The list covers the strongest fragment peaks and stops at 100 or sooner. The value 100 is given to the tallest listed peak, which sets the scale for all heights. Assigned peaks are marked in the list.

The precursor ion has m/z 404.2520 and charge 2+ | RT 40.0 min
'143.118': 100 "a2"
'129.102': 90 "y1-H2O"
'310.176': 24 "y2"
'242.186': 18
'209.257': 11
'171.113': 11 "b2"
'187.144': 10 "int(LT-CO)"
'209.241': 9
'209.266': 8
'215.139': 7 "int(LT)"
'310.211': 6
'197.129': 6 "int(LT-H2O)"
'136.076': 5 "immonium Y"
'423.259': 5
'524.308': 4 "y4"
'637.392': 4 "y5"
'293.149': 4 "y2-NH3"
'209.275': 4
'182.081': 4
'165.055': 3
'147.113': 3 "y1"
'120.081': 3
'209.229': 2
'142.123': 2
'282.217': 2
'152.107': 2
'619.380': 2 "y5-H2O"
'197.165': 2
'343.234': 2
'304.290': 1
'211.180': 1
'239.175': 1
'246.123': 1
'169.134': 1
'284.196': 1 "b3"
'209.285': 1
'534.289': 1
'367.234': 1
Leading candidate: LGLLTYK
Posterior probability: 65%
Next best: LGLTLYK (confidence 20%); none of these (confidence 15%)
Precursor neutral mass: 806.489 Da

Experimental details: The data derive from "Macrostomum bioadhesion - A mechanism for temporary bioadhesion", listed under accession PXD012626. Source species: Macrostomum lignano. Sample conditions: strain: DV1. Peptides were generated by digestion with trypsin. Acquisition: HCD on Q Exactive.